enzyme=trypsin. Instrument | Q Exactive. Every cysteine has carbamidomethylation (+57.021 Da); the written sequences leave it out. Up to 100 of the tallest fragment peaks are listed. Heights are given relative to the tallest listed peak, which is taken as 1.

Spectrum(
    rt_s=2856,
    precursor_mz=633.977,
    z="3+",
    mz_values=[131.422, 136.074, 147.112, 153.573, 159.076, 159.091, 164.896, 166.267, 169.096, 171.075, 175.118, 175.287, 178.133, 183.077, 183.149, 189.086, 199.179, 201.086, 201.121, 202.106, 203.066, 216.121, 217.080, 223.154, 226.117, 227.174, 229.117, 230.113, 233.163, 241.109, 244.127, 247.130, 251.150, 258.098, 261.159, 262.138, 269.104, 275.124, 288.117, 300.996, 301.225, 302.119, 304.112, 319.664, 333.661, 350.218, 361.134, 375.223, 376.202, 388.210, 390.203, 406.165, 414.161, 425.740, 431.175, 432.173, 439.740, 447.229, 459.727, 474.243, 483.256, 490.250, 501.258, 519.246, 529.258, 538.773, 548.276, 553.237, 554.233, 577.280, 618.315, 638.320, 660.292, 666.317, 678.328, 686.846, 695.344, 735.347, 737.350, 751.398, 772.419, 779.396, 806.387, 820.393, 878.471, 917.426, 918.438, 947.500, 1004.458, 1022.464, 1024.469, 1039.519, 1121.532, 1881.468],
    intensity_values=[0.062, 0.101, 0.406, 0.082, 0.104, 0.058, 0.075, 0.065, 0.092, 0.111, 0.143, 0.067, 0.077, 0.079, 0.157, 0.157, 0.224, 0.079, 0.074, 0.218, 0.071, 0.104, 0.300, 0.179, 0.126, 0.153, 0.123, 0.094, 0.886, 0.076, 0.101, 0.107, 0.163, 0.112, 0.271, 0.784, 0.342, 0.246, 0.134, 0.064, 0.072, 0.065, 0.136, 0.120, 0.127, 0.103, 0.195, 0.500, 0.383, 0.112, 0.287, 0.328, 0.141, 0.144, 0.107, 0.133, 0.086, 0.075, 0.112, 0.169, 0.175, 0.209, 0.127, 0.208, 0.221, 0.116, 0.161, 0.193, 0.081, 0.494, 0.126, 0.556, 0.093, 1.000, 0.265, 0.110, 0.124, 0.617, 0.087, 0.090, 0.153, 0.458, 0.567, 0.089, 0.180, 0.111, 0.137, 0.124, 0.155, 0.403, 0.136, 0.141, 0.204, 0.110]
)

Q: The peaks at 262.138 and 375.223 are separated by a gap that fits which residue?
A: That is a gap of 113.085, so it matches leucine or isoleucine (L/I) (residue mass 113.084).

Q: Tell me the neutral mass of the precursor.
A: Mass (neutral) 1898.909 Da, computed as (m/z − 1.00728) × 3.

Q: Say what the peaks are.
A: {"y1+": 147.112, "y2+": 262.138, "y3+": 375.223, "y4+": 490.250, "y5+": 577.280, "y6+": 678.328, "y7+": 735.347, "y8+": 806.387, "y10+": 1022.464, "y11+": 1121.532, "y15++": 820.393, "b2+": 261.159, "b4+": 529.258, "b5+": 666.317, "b5++": 333.661, "b6+": 779.396, "b6++": 390.203, "b7+": 878.471, "b7++": 439.740, "b8++": 483.256, "y2-H2O+": 244.127, "y9-H2O+": 917.426, "y10-H2O+": 1004.458, "b8-H2O+": 947.500, "b8-H2O++": 474.243, "b9-H2O++": 538.773, "a2+": 233.163, "a5+": 638.320, "GT internal": 159.076, "TS-H2O internal": 171.075, "EA-H2O internal": 183.077, "TS internal": 189.086, "EA internal": 201.086, "DI-CO internal": 201.121, "SD internal": 203.066, "SE internal": 217.080, "HI-CO internal": 223.154, "DI internal": 229.117, "AGT internal": 230.113, "MH-CO internal": 241.109, "HH-CO internal": 247.130, "HI internal": 251.150, "MH internal": 269.104, "HH internal": 275.124, "SEA internal": 288.117, "TSD internal": 304.112, "HIV internal": 350.218, "GTSD internal": 361.134, "HHI internal": 388.210, "MHH internal": 406.165, "SDID internal": 431.175, "MHHI internal": 519.246, "FMHH internal": 553.237}

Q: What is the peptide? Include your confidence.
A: LFMHHIVSEAGTSDIDK
Confidence: high